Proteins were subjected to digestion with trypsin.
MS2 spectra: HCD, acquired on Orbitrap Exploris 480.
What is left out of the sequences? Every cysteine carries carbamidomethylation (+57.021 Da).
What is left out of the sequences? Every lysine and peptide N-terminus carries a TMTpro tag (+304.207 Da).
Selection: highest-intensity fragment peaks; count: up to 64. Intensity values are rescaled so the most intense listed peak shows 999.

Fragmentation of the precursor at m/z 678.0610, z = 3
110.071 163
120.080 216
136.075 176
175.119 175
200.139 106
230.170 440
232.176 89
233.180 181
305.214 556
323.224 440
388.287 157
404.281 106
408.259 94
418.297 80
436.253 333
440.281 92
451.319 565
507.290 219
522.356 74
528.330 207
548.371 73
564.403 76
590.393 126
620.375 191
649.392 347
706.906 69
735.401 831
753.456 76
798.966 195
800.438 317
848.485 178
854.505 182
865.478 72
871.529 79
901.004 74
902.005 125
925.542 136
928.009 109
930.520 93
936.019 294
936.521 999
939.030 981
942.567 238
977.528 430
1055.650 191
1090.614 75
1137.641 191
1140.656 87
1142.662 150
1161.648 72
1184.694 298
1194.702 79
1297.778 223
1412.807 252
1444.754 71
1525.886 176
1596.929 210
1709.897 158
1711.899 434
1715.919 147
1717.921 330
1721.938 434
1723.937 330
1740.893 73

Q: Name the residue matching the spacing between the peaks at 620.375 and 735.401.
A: Gap 115.026: aspartate (D), residue mass 115.027.

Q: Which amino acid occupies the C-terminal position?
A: Lysine (K).

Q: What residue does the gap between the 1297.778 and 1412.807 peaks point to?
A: The separation is 115.029, consistent with aspartate (D) at residue mass 115.027.

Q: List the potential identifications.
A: MALDIEIATYRK (0.99)

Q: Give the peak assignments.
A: 136.075 [imm(Y)]; 305.214 [cleaved tag]; 408.259 [a1]; 436.253 [b1]; 451.319 [y1]; 507.290 [b2]; 528.330 [y6++]; 590.393 [y2-NH3]; 620.375 [b3]; 649.392 [y8++]; 706.906 [y9++]; 735.401 [b4]; 753.456 [y3-NH3]; 798.966 [y11++]; 848.485 [b5]; 854.505 [y4-NH3]; 871.529 [y4]; 925.542 [y5-NH3]; 942.567 [y5]; 977.528 [b6]; 1055.650 [y6]; 1090.614 [b7]; 1161.648 [b8]; 1184.694 [y7]; 1297.778 [y8]; 1412.807 [y9]; 1525.886 [y10]; 1596.929 [y11]

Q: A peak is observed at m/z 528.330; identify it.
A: The signal at m/z 528.330 is annotated y6++: the last 6 residues (IATYRK), charge 2+.

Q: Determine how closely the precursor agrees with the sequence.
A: That is an error of -3.5 ppm, since the calculated m/z is 678.0634.